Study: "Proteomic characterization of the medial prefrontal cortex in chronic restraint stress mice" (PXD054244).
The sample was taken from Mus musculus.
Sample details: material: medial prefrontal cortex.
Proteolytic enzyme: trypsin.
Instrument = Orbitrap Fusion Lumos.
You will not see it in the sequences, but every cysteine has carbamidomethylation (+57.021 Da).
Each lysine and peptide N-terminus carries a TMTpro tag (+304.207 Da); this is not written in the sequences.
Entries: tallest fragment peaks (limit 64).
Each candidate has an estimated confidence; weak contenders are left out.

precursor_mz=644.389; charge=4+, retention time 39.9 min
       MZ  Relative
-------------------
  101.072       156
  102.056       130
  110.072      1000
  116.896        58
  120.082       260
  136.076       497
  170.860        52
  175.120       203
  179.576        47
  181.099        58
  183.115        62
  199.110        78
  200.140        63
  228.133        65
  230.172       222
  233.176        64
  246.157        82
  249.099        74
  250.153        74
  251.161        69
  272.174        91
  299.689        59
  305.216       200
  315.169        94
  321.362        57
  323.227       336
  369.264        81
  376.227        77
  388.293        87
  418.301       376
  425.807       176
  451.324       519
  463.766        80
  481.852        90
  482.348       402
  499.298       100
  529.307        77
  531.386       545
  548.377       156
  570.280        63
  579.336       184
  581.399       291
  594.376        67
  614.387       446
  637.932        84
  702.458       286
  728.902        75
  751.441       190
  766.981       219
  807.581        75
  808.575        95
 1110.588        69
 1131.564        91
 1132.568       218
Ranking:
1. KIIPTLEEYQHYK [high, 99%]
Mods: only the fixed ones
Molecular formula: C102[13C]21H195N21[15N]6O31
Calculated monoisotopic mass: 2573.5039 Da
Cleavages seen: 10 of 12
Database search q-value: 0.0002
Measured neutral mass: 2573.527 Da
Order not shown by the fragments: P4-T5, Y9-Q10
Labelled peaks: {"Q immonium": 101.072, "E immonium": 102.056, "H immonium": 110.072, "Y immonium": 136.076, "internal PT-H2O": 181.099, "internal PT": 199.110, "cleaved tag": 305.216, "b1^2": 369.264, "y3^2": 376.227, "b2^2": 425.807, "y1": 451.324, "b3^2": 482.348, "internal PTLEE": 570.280, "b5^2": 581.399, "y2": 614.387, "b6^2": 637.932, "b7^2": 702.458, "y3": 751.441, "b8^2": 766.981}